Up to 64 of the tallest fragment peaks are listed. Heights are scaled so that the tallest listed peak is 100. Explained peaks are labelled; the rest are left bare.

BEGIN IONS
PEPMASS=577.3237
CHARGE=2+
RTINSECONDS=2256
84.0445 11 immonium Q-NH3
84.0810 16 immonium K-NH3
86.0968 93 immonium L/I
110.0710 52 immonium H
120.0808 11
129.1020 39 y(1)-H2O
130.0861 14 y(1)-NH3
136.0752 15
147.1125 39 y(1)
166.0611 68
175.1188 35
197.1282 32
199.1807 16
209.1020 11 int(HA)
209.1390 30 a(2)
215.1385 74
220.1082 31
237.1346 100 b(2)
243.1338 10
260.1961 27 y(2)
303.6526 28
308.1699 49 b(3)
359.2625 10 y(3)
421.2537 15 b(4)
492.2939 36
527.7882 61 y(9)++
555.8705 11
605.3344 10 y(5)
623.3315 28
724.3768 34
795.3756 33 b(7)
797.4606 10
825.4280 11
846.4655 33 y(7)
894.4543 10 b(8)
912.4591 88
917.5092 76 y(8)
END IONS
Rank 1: VHALQMDVLK
Match confidence: very strong, 99%
Mods: none
Monoisotopic mass: 1152.6325 Da
Intensity explained: 57%
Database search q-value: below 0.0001
Measured neutral mass: 1152.633 Da
Residues the ladder does not order: M6-D7
Probable second peptide in the scan: EISTTMAFVR (2+), giving y(1) at 175.1188; b(2) at 243.1338; y(4) at 492.2939; y(5) at 623.3315; y(6) at 724.3768; y(7) at 825.4280; y(8) at 912.4591

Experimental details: Sampled organism(s): Burkholderia sp. H5.7(2011). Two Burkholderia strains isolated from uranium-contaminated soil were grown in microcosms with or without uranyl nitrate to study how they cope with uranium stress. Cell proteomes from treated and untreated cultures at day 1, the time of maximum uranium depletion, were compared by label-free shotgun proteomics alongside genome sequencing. Recorded for this sample: strain: SRS-46; genome: SAMN08567954; material: cells; treatment: untreated (no uranium); dose: 0 µM uranium; time: 1 day; medium: 4 M medium with 0.04% yeast extract. Protein digestion was performed with trypsin. These spectra were measured on Q Exactive.